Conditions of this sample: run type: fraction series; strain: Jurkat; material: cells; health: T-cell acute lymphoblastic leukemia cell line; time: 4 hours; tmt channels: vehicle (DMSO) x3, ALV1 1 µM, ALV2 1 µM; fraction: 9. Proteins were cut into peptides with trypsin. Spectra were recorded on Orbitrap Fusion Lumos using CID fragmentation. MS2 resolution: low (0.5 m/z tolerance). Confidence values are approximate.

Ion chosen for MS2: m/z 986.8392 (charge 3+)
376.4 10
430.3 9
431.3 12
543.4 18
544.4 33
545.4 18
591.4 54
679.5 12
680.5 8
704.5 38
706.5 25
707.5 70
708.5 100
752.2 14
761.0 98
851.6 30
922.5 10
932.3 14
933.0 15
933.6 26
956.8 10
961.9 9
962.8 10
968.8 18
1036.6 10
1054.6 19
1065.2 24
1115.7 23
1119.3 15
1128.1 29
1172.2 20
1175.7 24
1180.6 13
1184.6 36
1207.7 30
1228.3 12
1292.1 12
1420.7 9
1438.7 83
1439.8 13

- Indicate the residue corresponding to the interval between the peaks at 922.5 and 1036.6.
  Gap of 114.1 observed, consistent with residue mass 114.0 for asparagine (N).

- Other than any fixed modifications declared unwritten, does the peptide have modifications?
  Yes, specifically a TMT 6/10/11-plex tag on K26.

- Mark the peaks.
  376.4 is y1, 591.4 is y3, 704.5 is y4, 851.6 is y5, 922.5 is y6, 1036.6 is y7, 1180.6 is y9, 761.0 is y12++, 1065.2 is y18++, 1115.7 is y19++, 1172.2 is y20++, 1207.7 is y21++, 1438.7 is b14, 961.9 is b19++, 1054.6 is b21++, 1128.1 is b22++, 1184.6 is b23++, 1228.3 is b24++, 1292.1 is b25++, 1119.3 is b22-H2O++, 1175.7 is b23-H2O++, 1439.8 is b14 isotope

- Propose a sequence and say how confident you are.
  * TSENLALTGVDHSLPQDGSNAFISQK(tmt) (confidence 99%)

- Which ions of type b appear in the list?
  b14, b19, b21, b22, b23, b24 and b25.

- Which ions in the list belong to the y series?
  y1, y3, y4, y5, y6, y7, y9, y12, y18, y19, y20 and y21.

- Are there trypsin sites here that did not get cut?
  No site was missed.

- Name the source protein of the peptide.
  Cyclin-T1 (CCNT1, O60563), residues 351 to 376.